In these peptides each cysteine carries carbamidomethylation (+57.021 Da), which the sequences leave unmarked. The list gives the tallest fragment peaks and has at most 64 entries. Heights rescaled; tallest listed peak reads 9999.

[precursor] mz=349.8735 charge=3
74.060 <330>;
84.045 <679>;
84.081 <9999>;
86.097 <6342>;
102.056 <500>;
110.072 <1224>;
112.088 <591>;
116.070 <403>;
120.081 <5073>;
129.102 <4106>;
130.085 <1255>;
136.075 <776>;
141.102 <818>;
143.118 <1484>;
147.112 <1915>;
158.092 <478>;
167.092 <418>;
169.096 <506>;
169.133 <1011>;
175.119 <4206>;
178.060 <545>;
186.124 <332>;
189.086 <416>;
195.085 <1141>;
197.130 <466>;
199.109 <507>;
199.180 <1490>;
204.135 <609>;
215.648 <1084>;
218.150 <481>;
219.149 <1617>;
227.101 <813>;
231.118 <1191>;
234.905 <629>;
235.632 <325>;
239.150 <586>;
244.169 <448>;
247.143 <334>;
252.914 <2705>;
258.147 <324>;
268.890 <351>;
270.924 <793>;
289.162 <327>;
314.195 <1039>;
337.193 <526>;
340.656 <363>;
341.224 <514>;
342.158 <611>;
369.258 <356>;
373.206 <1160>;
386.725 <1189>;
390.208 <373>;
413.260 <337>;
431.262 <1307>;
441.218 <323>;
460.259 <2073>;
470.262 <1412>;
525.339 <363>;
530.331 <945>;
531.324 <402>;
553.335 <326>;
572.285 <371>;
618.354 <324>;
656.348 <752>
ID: KFVNEVRR
Confidence: very strong, 99%
Modified residues: none
Elemental formula: C46H78N16O12
Calculated monoisotopic mass: 1046.5985 Da
Mass error: +0.2 ppm
Bonds covered: 5 of 7
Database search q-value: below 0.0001
Neutral mass: 1046.599 Da
Peaks accounted for:
74.060 <330> "?";
84.045 <679> "Imm-E-18";
84.081 <9999> "Imm-K-17";
86.097 <6342> "?";
102.056 <500> "Imm-E";
110.072 <1224> "?";
112.088 <591> "Imm-R-17";
116.070 <403> "?";
120.081 <5073> "Imm-F";
129.102 <4106> "?";
130.085 <1255> "?";
136.075 <776> "?";
141.102 <818> "?";
143.118 <1484> "?";
147.112 <1915> "?";
158.092 <478> "y1-17";
167.092 <418> "?";
169.096 <506> "?";
169.133 <1011> "?";
175.119 <4206> "y1";
178.060 <545> "?";
186.124 <332> "?";
189.086 <416> "?";
195.085 <1141> "?";
197.130 <466> "?";
199.109 <507> "?";
199.180 <1490> "?";
204.135 <609> "?";
215.648 <1084> "y3^2";
218.150 <481> "?";
219.149 <1617> "?";
227.101 <813> "?";
231.118 <1191> "?";
234.905 <629> "?";
235.632 <325> "?";
239.150 <586> "?";
244.169 <448> "?";
247.143 <334> "?";
252.914 <2705> "?";
258.147 <324> "?";
268.890 <351> "?";
270.924 <793> "?";
289.162 <327> "?";
314.195 <1039> "y2-17";
337.193 <526> "y5^2";
340.656 <363> "?";
341.224 <514> "?";
342.158 <611> "?";
369.258 <356> "?";
373.206 <1160> "?";
386.725 <1189> "y6^2";
390.208 <373> "?";
413.260 <337> "y3-17";
431.262 <1307> "?";
441.218 <323> "?";
460.259 <2073> "y7^2";
470.262 <1412> "?";
525.339 <363> "?";
530.331 <945> "?";
531.324 <402> "?";
553.335 <326> "?";
572.285 <371> "?";
618.354 <324> "?";
656.348 <752> "y5-17"

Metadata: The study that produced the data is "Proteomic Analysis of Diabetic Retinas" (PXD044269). This sample is of Mus musculus origin. Experimental condition: strain: C57BL/6J; material: retina; extract: global proteome (no glycan enrichment). The sample was digested using trypsin. Fragmentation by HCD; spectra measured on LTQ Orbitrap Velos.